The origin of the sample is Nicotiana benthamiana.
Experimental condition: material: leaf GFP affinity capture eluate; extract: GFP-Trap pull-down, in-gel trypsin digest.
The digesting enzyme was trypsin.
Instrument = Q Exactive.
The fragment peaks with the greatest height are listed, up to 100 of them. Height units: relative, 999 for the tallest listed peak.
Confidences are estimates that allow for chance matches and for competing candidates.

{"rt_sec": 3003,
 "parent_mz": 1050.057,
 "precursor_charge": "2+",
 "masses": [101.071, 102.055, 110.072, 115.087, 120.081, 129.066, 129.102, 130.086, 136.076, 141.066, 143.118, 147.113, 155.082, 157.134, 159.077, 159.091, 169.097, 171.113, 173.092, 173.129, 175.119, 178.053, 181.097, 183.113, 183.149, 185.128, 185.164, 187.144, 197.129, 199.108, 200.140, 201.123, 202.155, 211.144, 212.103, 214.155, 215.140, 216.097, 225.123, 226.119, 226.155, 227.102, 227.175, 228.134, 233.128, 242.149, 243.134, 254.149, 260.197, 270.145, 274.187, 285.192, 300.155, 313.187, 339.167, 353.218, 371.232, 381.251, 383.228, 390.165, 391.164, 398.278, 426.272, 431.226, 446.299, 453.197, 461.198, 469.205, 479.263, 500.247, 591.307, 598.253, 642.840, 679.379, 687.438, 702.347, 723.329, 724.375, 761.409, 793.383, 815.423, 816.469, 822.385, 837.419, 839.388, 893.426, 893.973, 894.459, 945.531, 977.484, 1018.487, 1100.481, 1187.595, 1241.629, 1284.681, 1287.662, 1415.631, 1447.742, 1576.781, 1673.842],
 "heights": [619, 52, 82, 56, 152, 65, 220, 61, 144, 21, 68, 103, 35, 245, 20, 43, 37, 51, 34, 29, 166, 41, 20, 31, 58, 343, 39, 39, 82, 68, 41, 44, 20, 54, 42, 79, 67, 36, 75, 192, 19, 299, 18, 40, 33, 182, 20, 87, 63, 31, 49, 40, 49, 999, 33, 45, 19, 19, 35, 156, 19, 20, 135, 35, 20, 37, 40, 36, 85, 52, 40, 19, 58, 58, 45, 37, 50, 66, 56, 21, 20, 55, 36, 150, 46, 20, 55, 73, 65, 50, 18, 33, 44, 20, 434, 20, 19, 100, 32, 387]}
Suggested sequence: ALQLPEYPNQEELQSVLK, very strong, 99%
Mods: none; Formula: C94H151N23O31; Calculated monoisotopic mass: 2098.0946 Da; Share of listed intensity explained: 68%; Backbone bonds with an ion: 12 of 17; Observed mass: 2098.099 Da; Order taken from the database: A1-L2, P8-Q10, L13-Q14, S15-V16
Ion assignments: {"147.113": "y1 +K", "260.197": "y2 +L", "446.299": "y4 +SV", "687.438": "y6 +LQ", "816.469": "y7 +E", "945.531": "y8 +E", "1284.681": "y11 +PNQ", "642.840": "y11^2", "1447.742": "y12 +Y", "724.375": "y12^2", "1576.781": "y13 +E", "1673.842": "y14 +P", "837.419": "y14^2", "893.973": "y15^2 +L", "185.128": "b2 +AL", "313.187": "b3 +Q", "426.272": "b4 +L", "815.423": "b7 +PEY", "129.102": "y1-H2O", "130.086": "y1-NH3", "894.459": "b8-H2O", "157.134": "a2", "285.192": "a3", "398.278": "a4", "183.149": "int(LP-CO)", "199.108": "int(PE-CO)", "211.144": "int(LP)", "212.103": "int(PN)", "214.155": "int(LQ-CO)", "215.140": "int(EL-CO)", "216.097": "int(QS)", "225.123": "int(EL-H2O)", "227.102": "int(PE)", "242.149": "int(LQ)", "243.134": "int(EL)", "390.165": "int(PEY)", "469.205": "int(PNQE)", "101.071": "Imm-Q", "102.055": "Imm-E", "136.076": "Imm-Y"}